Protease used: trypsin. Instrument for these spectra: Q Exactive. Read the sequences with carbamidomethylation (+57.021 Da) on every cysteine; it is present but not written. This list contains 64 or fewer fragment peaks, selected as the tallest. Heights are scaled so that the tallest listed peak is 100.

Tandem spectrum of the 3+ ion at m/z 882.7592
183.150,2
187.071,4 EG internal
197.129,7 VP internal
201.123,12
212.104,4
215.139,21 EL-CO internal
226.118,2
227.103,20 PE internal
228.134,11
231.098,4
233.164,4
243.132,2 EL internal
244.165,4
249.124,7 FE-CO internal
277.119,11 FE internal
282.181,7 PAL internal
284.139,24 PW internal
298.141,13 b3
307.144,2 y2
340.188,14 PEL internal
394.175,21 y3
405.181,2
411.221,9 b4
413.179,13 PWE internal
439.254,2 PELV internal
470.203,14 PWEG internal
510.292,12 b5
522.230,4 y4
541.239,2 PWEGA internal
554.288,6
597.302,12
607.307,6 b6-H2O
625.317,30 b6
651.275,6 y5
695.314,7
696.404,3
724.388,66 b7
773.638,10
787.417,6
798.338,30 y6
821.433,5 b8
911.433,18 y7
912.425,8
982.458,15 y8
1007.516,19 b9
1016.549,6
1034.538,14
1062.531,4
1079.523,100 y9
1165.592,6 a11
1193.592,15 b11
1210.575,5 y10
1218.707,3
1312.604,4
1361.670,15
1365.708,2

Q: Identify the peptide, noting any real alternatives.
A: APELVDVPWEGAATMPALFEQSCK (prob. 0.98)